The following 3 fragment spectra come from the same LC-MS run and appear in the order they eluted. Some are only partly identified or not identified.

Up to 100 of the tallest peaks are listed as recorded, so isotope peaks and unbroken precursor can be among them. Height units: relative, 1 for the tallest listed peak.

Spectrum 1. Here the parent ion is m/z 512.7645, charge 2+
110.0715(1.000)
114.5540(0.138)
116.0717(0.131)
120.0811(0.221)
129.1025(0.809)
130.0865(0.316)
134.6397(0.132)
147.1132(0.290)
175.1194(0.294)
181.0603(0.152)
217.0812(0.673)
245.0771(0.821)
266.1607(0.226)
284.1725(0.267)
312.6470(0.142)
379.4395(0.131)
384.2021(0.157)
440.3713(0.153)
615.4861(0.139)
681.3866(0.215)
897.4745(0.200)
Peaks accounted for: 147.1132 (y1+); 284.1725 (y2+); 681.3866 (y5+); 245.0771 (b2+); 129.1025 (y1-H2O+); 130.0865 (y1-NH3+); 266.1607 (y2-H2O+); 217.0812 (a2+); 384.2021 (int(VFH)); 110.0715 (immonium H); 120.0811 (immonium F)
Assignment: DEVFHIHK
Assignment confidence: fairly high, 85%

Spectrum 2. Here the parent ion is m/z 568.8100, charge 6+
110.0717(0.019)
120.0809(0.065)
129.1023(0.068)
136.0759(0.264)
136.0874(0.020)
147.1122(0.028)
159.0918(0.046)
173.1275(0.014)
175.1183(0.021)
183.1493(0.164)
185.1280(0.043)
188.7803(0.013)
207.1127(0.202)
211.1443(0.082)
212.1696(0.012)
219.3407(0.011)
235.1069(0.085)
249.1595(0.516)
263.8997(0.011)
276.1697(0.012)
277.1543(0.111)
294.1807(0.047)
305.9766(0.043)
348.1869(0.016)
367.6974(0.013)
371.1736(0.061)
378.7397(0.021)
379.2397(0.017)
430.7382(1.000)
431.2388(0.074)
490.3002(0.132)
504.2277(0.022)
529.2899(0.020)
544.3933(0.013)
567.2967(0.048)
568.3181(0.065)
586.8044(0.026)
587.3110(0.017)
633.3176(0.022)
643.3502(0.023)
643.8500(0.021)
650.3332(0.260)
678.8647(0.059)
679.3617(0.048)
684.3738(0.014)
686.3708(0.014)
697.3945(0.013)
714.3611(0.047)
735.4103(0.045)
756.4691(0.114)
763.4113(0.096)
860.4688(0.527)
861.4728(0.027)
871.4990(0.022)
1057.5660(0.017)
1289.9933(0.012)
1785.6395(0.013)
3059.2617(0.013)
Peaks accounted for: no ion series assigned
Assignment: no peptide assigned

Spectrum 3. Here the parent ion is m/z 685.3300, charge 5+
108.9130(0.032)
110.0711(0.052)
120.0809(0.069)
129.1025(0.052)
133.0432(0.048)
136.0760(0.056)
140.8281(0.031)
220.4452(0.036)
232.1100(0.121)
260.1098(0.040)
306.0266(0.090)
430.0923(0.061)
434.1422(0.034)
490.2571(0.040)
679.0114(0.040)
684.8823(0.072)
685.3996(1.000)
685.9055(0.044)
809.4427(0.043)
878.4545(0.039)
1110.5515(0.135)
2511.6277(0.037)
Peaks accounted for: no ion series assigned
Assignment: unidentified

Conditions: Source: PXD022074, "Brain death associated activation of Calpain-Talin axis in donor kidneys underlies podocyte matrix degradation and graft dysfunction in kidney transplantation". The biological material was derived from Homo sapiens. Conditions of this sample: run type: fraction series; material: kidney cortex biopsy, pooled; fraction: gel slice 07. Proteolysis: trypsin. Measured on Q Exactive HF.